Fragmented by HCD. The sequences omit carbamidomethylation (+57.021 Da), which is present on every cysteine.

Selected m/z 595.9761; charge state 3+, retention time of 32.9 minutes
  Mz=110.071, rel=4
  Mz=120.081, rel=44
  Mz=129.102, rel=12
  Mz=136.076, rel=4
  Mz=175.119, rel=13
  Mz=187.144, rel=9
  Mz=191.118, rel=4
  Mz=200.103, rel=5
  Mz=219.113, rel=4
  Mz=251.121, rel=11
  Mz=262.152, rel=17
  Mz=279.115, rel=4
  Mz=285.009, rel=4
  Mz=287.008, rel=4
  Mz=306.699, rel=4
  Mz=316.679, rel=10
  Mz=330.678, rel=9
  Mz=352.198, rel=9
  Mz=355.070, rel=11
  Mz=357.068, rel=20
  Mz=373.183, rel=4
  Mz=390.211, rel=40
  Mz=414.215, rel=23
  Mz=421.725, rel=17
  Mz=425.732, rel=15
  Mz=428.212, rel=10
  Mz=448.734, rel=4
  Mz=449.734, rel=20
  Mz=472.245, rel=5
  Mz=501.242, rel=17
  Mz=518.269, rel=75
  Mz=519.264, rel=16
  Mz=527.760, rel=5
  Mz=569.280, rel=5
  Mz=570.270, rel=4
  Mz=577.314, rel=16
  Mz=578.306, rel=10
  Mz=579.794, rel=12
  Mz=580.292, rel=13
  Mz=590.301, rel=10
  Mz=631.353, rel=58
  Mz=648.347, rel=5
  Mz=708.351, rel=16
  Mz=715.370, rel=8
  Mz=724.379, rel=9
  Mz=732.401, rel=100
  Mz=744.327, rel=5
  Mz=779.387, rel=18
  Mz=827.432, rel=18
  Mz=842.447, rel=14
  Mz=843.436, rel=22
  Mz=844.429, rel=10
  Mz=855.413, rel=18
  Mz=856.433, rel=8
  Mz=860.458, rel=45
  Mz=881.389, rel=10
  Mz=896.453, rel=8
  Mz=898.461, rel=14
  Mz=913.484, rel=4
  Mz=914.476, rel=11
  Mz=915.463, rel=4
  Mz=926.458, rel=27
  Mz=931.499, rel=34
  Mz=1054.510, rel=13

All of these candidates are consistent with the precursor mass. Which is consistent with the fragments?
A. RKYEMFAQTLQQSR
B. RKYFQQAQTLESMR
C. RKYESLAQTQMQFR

RKYEMFAQTLQQSR (A). Matched b and y ions: 15 for A, 1 for B and 2 for C.

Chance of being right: 0.99
Peak assignments: {"y1": 175.12, "y2": 262.15, "y3": 390.21, "y4": 518.27, "y5": 631.35, "y6": 732.40, "y7": 860.46, "y8": 931.50, "b4": 577.31, "b5": 708.35, "b6": 855.41, "b6(2+)": 428.21, "b7": 926.46, "b8": 1054.51, "b8(2+)": 527.76, "y3-17": 373.18, "y4-17": 501.24, "y4-17(2+)": 251.12, "y6-17": 715.37, "y7-18": 842.45, "y7-17": 843.44, "y7-18(2+)": 421.73, "y8-18": 913.48, "y8-17": 914.48, "b9-18(2+)": 569.28, "a7": 898.46, "p-17(3+)": 590.30, "internal-FA-28": 191.12, "internal-AQ": 200.10, "internal-FA": 219.11, "internal-MF": 279.12, "Imm-F": 120.08, "Imm-Y": 136.08}